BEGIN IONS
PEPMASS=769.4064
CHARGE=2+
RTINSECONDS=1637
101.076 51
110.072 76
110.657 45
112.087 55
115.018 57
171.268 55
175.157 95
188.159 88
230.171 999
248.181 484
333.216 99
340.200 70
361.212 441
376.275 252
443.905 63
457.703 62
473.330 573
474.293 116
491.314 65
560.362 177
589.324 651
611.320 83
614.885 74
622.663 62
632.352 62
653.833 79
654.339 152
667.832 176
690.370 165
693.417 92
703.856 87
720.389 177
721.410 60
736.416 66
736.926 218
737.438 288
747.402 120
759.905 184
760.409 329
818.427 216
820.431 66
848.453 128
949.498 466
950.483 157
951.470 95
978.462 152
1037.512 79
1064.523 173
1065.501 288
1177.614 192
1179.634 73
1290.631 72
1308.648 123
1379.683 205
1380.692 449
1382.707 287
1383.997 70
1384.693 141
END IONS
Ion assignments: 230.171 intact tag, 333.216 a1, 361.212 b1, 376.275 y1, 473.330 y2, 474.293 b2, 560.362 y3, 589.324 b3, 690.370 b4, 720.389 y4, 760.409 p-18(2+), 818.427 b5, 848.453 y5, 949.498 y6, 978.462 b6, 1064.523 y7, 1065.501 b7, 1177.614 y8
Match: (tmt)-MLDTQC(cam)SPK(tmt)
Confidence in the match: high
Theoretical neutral mass: 1536.8046 Da
Bonds covered: 8 of 8
Protein's organism: Mus musculus
Neutral mass: 1536.798 Da
Termini: one end was not made by the enzyme
Residues whose order the peaks leave open: none

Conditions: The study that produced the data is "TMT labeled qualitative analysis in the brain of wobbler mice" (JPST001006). This sample is of Mus musculus origin. Sample conditions: material: brain; tmt mix: wobbler and wild type; fraction: 12. The digestion used trypsin. Instrument of acquisition: Q Exactive.